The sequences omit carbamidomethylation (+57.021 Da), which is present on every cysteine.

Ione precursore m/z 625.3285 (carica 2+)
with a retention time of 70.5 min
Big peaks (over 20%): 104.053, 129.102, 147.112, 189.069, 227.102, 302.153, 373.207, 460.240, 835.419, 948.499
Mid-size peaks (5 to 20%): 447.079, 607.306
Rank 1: MGLIDLFSPEK, probability 99%
Mods: none; Elemental formula: C57H92N12O17S; Calculated monoisotopic mass: 1248.6424 Da; Intensity explained: 98%; Bond coverage: 7 of 10; Protein match: Antithrombin-III (Serpinc1, P32261); Position in protein: 371-381; Protein's organism: Mus musculus; Precursor neutral mass: 1248.642 Da; Peptide ends: one end was not made by the enzyme; Order taken from the database: M1-G2, D5-L6, P9-E10
Fragment annotation: y1 (147.112) | y3 (373.207) | y4 (460.240) | y5 (607.306) | y7 (835.419) | y8 (948.499) | b2 (189.069) | b3 (302.153) | y1-H2O (129.102) | PE internal (227.102) | imm(M) (104.053)

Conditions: This one is from Mus musculus. The sample: strain: CD1; material: plasma; extract: heparin-bound fraction; health: normal pancreas. The sample was digested using trypsin. The instrument in this experiment was Q Exactive.